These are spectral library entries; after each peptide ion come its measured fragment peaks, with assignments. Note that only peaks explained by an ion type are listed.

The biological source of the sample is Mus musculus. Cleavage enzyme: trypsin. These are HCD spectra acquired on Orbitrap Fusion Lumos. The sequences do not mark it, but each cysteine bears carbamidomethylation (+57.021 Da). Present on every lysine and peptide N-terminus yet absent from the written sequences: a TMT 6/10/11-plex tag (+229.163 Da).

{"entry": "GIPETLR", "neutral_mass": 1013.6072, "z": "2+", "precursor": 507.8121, "mz": [158.0925, 175.1190, 187.1441, 197.1286, 199.1078, 215.1392, 227.1028, 230.1703, 259.1968, 271.1767, 287.1919, 288.2032, 310.1400, 328.1505, 372.2246, 372.2811, 389.2511, 400.2761, 441.2350, 498.8062, 597.3356, 598.3198, 598.3764, 615.3462, 626.3712, 699.4238, 709.4084, 727.4189, 812.5070, 840.5040], "rel_int": [178, 730, 101, 70, 44, 69, 127, 300, 56, 120, 365, 74, 96, 156, 74, 443, 277, 1000, 62, 71, 30, 242, 170, 512, 778, 160, 219, 548, 76, 61], "ion": ["y1-17", "y1", "internal TL-28", "internal TL-18", "internal PE-28", "internal TL", "internal PE", "whole tag", "a1", "y2-17", "b1", "y2", "internal PET-18", "internal PET", "y3-17", "a2", "y3", "b2", "internal IPET", "prec-18^2", "y5-18", "y5-17", "a4", "y5", "b4", "a5", "b5-18", "b5", "a6", "b6"]}
Confidence in the match: almost certain, 98%

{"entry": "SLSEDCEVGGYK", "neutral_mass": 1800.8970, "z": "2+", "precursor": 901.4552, "mz": [136.0757, 230.1702, 289.2075, 290.0807, 317.2024, 376.2760, 402.2914, 412.2762, 430.2866, 489.3239, 517.3188, 539.3396, 596.3611, 618.3661, 628.3505, 646.3614, 653.3824, 743.3777, 752.4508, 761.3882, 863.4821, 881.4937, 892.4509, 893.4236, 921.4182, 1022.4662, 1032.4508, 1041.5237, 1050.4614, 1121.5333, 1131.5171, 1138.5370, 1149.5294, 1156.5509, 1206.5513, 1245.5627, 1263.5719, 1285.5935, 1354.6208, 1372.6245, 1398.6389, 1426.6350, 1485.7067], "rel_int": [31, 1000, 158, 33, 470, 465, 185, 42, 305, 86, 226, 176, 243, 112, 35, 239, 876, 47, 421, 830, 42, 142, 261, 172, 280, 390, 59, 537, 856, 156, 37, 38, 393, 260, 245, 37, 248, 147, 33, 331, 125, 159, 150], "ion": ["Imm-Y", "whole tag", "a1", "internal CE", "b1", "y1", "a2", "b2-18", "b2", "a3", "b3", "y2", "y3", "a4", "b4-18", "b4", "y4", "b5-18", "y5", "b5", "y6-18", "y6", "prec-18^2", "a6", "b6", "a7", "b7-18", "y7", "b7", "a8", "b8-18", "y8-18", "b8", "y8", "b9", "b10-18", "b10", "y9", "y10-18", "y10", "a11", "b11", "y11"]}
Confidence in the match: almost certain, 99%

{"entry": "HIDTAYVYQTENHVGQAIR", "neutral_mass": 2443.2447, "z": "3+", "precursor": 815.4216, "mz": [136.0756, 175.1188, 230.1700, 252.1092, 257.1246, 292.1291, 298.1737, 339.2341, 339.6924, 348.6976, 359.2403, 367.2292, 375.2110, 384.2162, 465.7478, 480.3131, 482.1989, 544.3204, 595.3402, 643.3886, 678.3765, 696.3876, 739.4298, 749.4136, 763.4204, 767.4245, 780.4473, 877.4632, 894.4898, 902.4928, 930.4876, 1001.5624, 1005.5217, 1006.5055, 1023.5323, 1029.5557, 1107.5554, 1124.5796, 1164.6230, 1192.6184, 1234.6276, 1235.6128, 1252.6379, 1320.6741, 1397.6903, 1398.6764, 1415.7009, 1514.7679, 1664.8140], "rel_int": [710, 157, 365, 62, 50, 75, 121, 68, 252, 200, 44, 266, 180, 281, 130, 133, 42, 470, 368, 341, 63, 302, 163, 92, 44, 985, 251, 57, 332, 283, 1000, 92, 49, 61, 231, 502, 68, 445, 45, 139, 94, 153, 277, 49, 47, 96, 340, 96, 42], "ion": ["Imm-Y", "y1", "whole tag", "internal NH", "internal GQA", "internal YQ", "b3^2", "a1", "b4-18^2", "b4^2", "y3", "b1", "b5-18^2", "b5^2", "b6^2", "b2", "internal TENH", "y5", "b3", "y6", "b4-18", "b4", "a5", "b5-18", "y7-17", "b5", "y7", "y8-17", "y8", "a6", "b6", "a7", "y9-18", "y9-17", "y9", "b7", "y10-17", "y10", "a8", "b8", "y11-18", "y11-17", "y11", "b9", "y12-18", "y12-17", "y12", "y13", "b12"]}
Confidence in the match: almost certain, 99%

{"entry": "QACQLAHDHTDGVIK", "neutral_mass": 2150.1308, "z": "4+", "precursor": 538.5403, "mz": [133.0427, 209.1031, 225.0979, 230.1699, 253.0928, 324.1301, 330.2336, 354.1406, 358.2287, 376.2755, 401.2708, 411.1621, 429.2657, 489.3596, 561.3017, 577.2847, 577.7862, 588.4278, 589.2963, 645.4496, 645.8140, 689.3599, 717.3547, 753.8506, 760.4764, 773.3548, 782.3624, 830.4387, 861.5234, 901.4752, 1153.5613], "rel_int": [70, 45, 34, 200, 151, 72, 41, 34, 220, 1000, 39, 39, 317, 787, 64, 99, 110, 50, 250, 178, 78, 70, 352, 52, 105, 33, 78, 143, 85, 135, 91], "ion": ["Imm-C(cam)", "internal AH", "internal HD-28", "whole tag", "internal HD", "internal AHD", "a1", "internal DHT", "b1", "y1", "a2", "internal HTDG", "b2", "y2", "a3", "b8^2", "b8^2 13C", "y3", "b3", "y4", "b9^2", "a4", "b4", "b11^2", "y5", "b12-18^2", "b12^2", "b5", "y6", "b6", "b8"]}
Confidence in the match: almost certain, 99%

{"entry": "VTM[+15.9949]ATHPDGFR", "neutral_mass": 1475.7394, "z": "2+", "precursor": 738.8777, "mz": [175.1187, 230.1700, 301.2436, 329.2384, 379.2087, 402.2910, 430.2861, 513.3225, 574.2616, 584.3605, 591.2882, 685.4074, 706.8775, 728.3476, 822.4666, 829.3950, 886.4622, 900.4312, 983.4692, 1034.5454, 1084.5155], "rel_int": [116, 364, 179, 119, 669, 66, 68, 50, 65, 81, 116, 176, 1000, 101, 146, 52, 27, 81, 79, 177, 260], "ion": ["y1", "whole tag", "a1", "b1", "y3", "a2", "b2", "b3-64", "y5-17", "b4-64", "y5", "b5-64", "prec-64^2", "y6", "b6-64", "y7", "b6", "y8", "y9-64", "b8-64", "y10-64"]}
Confidence in the match: almost certain, 99%